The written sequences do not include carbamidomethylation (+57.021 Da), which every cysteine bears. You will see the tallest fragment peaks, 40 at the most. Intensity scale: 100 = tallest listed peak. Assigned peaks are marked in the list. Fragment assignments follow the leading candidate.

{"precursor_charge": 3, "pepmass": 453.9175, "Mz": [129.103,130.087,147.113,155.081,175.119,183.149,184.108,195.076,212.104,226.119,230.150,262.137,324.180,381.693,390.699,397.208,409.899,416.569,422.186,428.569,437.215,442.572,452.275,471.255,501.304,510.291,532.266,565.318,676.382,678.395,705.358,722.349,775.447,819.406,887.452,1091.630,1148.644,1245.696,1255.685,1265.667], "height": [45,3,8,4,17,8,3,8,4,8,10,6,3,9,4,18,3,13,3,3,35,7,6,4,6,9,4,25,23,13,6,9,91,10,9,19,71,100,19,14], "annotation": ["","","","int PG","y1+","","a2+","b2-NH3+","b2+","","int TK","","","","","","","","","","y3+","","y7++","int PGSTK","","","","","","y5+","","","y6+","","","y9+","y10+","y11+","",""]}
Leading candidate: NPGSTKPLKFDR
ID confidence: almost certain, 99%
PTMs: none
Formula: C60H98N18O18
Monoisotopic mass: 1358.7306 Da
Error: +0.0 ppm
Share of listed intensity explained: 58%

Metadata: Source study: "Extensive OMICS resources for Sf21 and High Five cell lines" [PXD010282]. Species listed for the study: Spodoptera frugiperda and Trichoplusia ni. The sample: strain: High Five; material: cells; extract: tryptic peptides, high pH reversed-phase prefractionated; method: MaxQuant Andromeda peak list, HCD FTMS. The digestion used trypsin. Charge deconvolution was applied to those fragments whose charge was readable.